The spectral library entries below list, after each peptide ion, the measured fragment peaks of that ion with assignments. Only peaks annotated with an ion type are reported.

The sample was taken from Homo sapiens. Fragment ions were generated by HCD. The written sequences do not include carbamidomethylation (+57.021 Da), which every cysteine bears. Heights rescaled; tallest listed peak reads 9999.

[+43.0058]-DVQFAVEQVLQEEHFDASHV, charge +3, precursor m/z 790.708
258.108|9999 [b2]
228.134|4857 [internal-VQ]
357.177|4640 [internal-VEQ]
386.167|4637 [b3]
1311.598|4255 [y11]
255.145|3636 [y2]
1198.513|2776 [y10]
812.369|2670 [y7]
219.113|2524 [internal-FA]
1410.667|2434 [y12]
533.236|2423 [b4]
1070.454|2124 [y9]
1181.490|1988 [y10-NH3]
240.098|1948 [b2-H2O]
342.178|1941 [y3]
120.081|1937 [imm F]
675.310|1672 [y6]
230.113|1554 [a2]
941.419|1398 [y8]
834.389|1272 [y14(2+)]
300.156|1190 [internal-AVE]
276.135|1119 [internal-QF]
P(correct): 0.99

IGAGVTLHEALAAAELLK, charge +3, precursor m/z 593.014
171.113|9999 [b2]
1028.598|6323 [y10]
147.113|6264 [y1]
583.333|6078 [y11(2+)]
260.197|5937 [y2]
832.472|5712 [y17(2+)]
129.102|5395 [y1-H2O]
1165.658|4794 [y11]
143.118|4792 [a2]
899.557|4555 [y9]
715.435|3947 [y7]
130.086|3571 [y1-NH3]
373.281|3200 [y3]
644.398|2986 [y6]
949.512|2553 [b10]
267.109|2225 [internal-HE]
573.359|2070 [y5]
828.521|2054 [y8]
768.443|1969 [y15(2+)]
690.398|1938 [y13(2+)]
803.964|1844 [y16(2+)]
272.125|1781 [internal-AAE]
258.145|1738 [internal-GVT]
P(correct): 0.99